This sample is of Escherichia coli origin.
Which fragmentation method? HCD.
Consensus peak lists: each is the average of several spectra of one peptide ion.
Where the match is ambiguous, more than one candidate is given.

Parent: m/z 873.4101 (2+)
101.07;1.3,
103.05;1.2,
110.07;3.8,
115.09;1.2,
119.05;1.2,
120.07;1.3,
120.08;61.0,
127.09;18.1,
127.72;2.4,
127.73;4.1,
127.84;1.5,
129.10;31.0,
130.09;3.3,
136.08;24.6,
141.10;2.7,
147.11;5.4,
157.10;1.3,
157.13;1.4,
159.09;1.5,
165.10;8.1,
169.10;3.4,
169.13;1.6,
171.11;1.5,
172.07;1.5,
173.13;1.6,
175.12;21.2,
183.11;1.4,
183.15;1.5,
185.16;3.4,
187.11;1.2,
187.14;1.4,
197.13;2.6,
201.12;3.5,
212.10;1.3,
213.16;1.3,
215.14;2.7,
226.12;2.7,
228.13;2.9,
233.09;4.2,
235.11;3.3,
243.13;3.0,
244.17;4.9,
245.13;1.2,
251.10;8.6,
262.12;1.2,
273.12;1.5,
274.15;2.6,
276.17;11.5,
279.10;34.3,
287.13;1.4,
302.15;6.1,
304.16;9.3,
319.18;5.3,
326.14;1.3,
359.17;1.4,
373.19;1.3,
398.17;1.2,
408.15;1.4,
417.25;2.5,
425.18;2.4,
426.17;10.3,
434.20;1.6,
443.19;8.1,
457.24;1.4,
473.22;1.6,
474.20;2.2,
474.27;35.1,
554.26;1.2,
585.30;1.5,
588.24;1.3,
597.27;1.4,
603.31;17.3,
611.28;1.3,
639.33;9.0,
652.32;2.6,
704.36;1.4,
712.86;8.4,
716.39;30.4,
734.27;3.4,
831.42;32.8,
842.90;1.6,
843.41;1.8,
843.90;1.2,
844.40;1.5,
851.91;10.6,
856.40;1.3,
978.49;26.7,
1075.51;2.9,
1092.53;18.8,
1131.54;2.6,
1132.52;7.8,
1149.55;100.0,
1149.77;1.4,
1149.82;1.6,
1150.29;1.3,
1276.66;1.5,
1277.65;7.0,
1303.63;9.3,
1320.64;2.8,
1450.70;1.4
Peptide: YDFK[+43.0058]GNFDLEGLER (confidence 98%)
Mods: carbamylation on K4
Calculated monoisotopic mass: 1744.8057 Da
Source protein: Tryptophanase (tnaA, P0A853)
Order not fixed by the main ion series: Y1-D2
Marked peaks: 175.12 = y(1); 304.16 = y(2); 417.25 = y(3); 474.27 = y(4); 603.31 = y(5); 716.39 = y(6); 831.42 = y(7); 978.49 = y(8); 1092.53 = y(9); 1149.55 = y(10); 1320.64 = y(11); 279.10 = b(2); 426.17 = b(3); 597.27 = b(4); 287.13 = y(2)-NH3; 457.24 = y(4)-NH3; 585.30 = y(5)-H2O; 1075.51 = y(9)-NH3; 1131.54 = y(10)-H2O; 1132.52 = y(10)-NH3; 1303.63 = y(11)-NH3; 652.32 = y(11)-NH3 2+; 1450.70 = y(12)-NH3; 408.15 = b(3)-H2O; 251.10 = a(2); 398.17 = a(3); 171.11 = GL internal; 172.07 = GN internal; 215.14 = LE-CO internal; 243.13 = LE internal; 262.12 = NF internal; 319.18 = FK[+43.0058] internal; 434.20 = DFK[+43.0058] internal; 120.08 = imm F; 136.08 = imm Y